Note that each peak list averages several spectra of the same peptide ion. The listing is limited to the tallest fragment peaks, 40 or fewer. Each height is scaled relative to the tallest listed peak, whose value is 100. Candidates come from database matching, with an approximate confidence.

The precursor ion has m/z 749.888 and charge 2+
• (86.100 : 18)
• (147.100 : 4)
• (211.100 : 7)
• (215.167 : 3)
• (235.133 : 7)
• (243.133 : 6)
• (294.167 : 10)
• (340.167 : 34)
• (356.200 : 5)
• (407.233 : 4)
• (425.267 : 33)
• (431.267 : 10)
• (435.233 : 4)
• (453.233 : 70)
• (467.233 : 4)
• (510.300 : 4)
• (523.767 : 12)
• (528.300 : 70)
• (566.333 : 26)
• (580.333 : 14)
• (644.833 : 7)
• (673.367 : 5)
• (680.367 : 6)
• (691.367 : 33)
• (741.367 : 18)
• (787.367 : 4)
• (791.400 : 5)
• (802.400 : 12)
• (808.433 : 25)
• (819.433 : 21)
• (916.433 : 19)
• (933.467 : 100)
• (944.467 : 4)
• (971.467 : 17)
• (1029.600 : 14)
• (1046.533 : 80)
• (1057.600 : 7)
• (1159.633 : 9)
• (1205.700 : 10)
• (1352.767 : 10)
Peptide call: Q(pyro)VEILNQYPHFK (0.99)
Formula: C71H103N17O19
Matched intensity: 78%
Protein's organism: Rattus norvegicus
Peak annotations:
86.100 Imm-L/I
211.100 b2
243.133 EI internal
356.200 LNQ internal
435.233 b4-18
453.233 b4
467.233 y7(2+)
523.767 y8(2+)
528.300 y4
566.333 b5
580.333 y9(2+)
644.833 y10(2+)
680.367 b6
691.367 y5
741.367 prec-17(2+)
791.400 b7-17
802.400 y6-17
808.433 b7
819.433 y6
916.433 y7-17
933.467 y7
971.467 b8
1046.533 y8
1159.633 y9

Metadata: Taxon: Rattus norvegicus. Frag. method: CID.